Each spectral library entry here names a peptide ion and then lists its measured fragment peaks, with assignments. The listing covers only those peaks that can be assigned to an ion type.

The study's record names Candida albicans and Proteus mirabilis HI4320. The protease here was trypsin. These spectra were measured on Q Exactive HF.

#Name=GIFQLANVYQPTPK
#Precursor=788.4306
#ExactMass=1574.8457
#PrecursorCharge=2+
No. | M/Z | Height | ion
----- | ----- | ----- | -----
1 | 120.081 | 100 | imm F
2 | 244.165 | 44 | y2
3 | 276.134 | 39 | internal FQ
4 | 442.264 | 28 | y4
5 | 143.118 | 17 | a2
6 | 424.257 | 17 | y4-H2O
7 | 946.493 | 13 | y8
8 | 136.076 | 13 | imm Y
9 | 1017.529 | 12 | y9
10 | 553.299 | 11 | y5-NH3
11 | 1130.615 | 11 | y10
12 | 226.156 | 11 | y2-H2O
13 | 171.113 | 10 | b2
14 | 285.154 | 9 | internal ANV
15 | 552.314 | 9 | y5-H2O
16 | 299.172 | 9 | internal LAN
17 | 733.388 | 8 | y6
18 | 129.103 | 8 | y1-H2O
19 | 398.240 | 8 | internal LANV
20 | 186.088 | 7 | internal AN
21 | 214.119 | 7 | internal NV
22 | 292.129 | 6 | internal YQ
23 | 318.181 | 6 | b3
24 | 147.113 | 6 | y1
25 | 242.147 | 5 | internal QL
26 | 389.217 | 5 | internal IFQ
27 | 446.242 | 4 | b4
28 | 300.169 | 4 | b3-H2O
29 | 345.210 | 4 | y3
30 | 261.158 | 4 | internal IF
31 | 186.123 | 4 | internal NV-CO
Estimated confidence: almost certain

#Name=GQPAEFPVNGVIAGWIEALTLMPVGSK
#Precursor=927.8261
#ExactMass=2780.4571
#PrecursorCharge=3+
No. | M/Z | Height | ion
----- | ----- | ----- | -----
1 | 487.287 | 100 | y5
2 | 159.092 | 60 | imm W
3 | 618.330 | 35 | y6
4 | 298.140 | 29 | internal PAE
5 | 291.167 | 26 | y3
6 | 445.210 | 18 | internal PAEF
7 | 832.454 | 18 | y8
8 | 169.097 | 16 | internal PA
9 | 169.134 | 15 | internal PV-CO
10 | 731.408 | 12 | y7
11 | 186.087 | 12 | b2
12 | 467.262 | 11 | internal PVNGV
13 | 215.138 | 11 | internal LT
14 | 1145.618 | 11 | y11
15 | 945.544 | 11 | y9
16 | 1016.569 | 11 | y10
17 | 483.220 | 10 | b5
18 | 169.061 | 10 | b2-NH3
19 | 197.128 | 9 | internal PV
20 | 368.191 | 9 | internal PVNG
21 | 271.140 | 8 | internal VNG
22 | 141.102 | 8 | internal PA-CO
23 | 254.150 | 7 | internal PVG
24 | 390.236 | 7 | y4
25 | 244.107 | 7 | internal GW
26 | 234.145 | 7 | y2
27 | 314.172 | 7 | internal IEA
28 | 120.081 | 6 | imm F
29 | 243.134 | 6 | internal IE
30 | 630.290 | 6 | b6
31 | 469.278 | 6 | y5-H2O
32 | 341.184 | 5 | internal PVGS
33 | 129.065 | 5 | internal AG
34 | 1258.707 | 5 | y12
35 | 283.141 | 5 | b3
36 | 245.130 | 5 | internal FP
37 | 273.156 | 4 | y3-H2O
38 | 147.112 | 4 | y1
Estimated confidence: almost certain

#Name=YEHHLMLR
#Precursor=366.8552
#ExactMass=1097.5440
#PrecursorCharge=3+
No. | M/Z | Height | ion
----- | ----- | ----- | -----
1 | 136.076 | 100 | imm Y
2 | 175.119 | 34 | y1
3 | 532.327 | 30 | y4
4 | 669.386 | 30 | y5
5 | 419.243 | 22 | y3
6 | 251.150 | 11 | internal HL
7 | 288.203 | 9 | y2
8 | 275.124 | 9 | internal HH
9 | 271.176 | 9 | y2-NH3
10 | 223.156 | 9 | internal HL-CO
11 | 217.136 | 8 | internal LM-CO
12 | 158.093 | 8 | y1-NH3
13 | 265.117 | 6 | a2
14 | 335.197 | 5 | y5²⁺
15 | 245.134 | 4 | internal LM
16 | 430.169 | 4 | b3
17 | 402.217 | 3 | y3-NH3
18 | 247.131 | 3 | internal HH-CO
19 | 382.191 | 3 | internal HLM
20 | 652.359 | 2 | y5-NH3
Estimated confidence: almost certain